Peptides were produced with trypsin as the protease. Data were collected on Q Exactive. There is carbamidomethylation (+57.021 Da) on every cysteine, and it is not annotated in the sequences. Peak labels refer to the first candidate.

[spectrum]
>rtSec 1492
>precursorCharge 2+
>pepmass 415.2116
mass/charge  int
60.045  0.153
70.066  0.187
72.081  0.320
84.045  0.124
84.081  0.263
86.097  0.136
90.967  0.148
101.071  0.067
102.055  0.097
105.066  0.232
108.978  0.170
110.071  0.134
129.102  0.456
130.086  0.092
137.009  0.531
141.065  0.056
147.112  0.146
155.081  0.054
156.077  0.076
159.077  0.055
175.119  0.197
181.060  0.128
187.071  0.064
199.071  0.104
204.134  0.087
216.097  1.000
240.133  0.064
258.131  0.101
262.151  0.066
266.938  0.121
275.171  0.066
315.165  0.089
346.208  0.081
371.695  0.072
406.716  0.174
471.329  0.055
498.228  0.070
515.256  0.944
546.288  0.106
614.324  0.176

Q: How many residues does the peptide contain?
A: The peptide has 8 residues.

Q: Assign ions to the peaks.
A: 60.045 (a1); 70.066 (imm P); 72.081 (imm V); 84.045 (imm E-H2O); 101.071 (imm Q); 102.055 (imm E); 155.081 (PG internal); 159.077 (GE-CO internal); 175.119 (y1); 187.071 (GE internal); 199.071 (b2-NH3); 216.097 (b2); 258.131 (y5^2); 315.165 (b3); 371.695 (y7^2); 498.228 (y5-NH3); 515.256 (y5); 614.324 (y6)

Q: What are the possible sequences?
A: SQVPGGER
Confidence in the match: 95%
Close rivals: nothing close

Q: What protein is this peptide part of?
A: Protein FAM195B (EGK_09100, G7NHA3, Macaca mulatta), residues 75 to 82 (shared; other genes: 1).

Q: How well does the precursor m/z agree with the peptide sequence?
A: Using the theoretical m/z of 415.2118, one obtains an error of -0.4 ppm.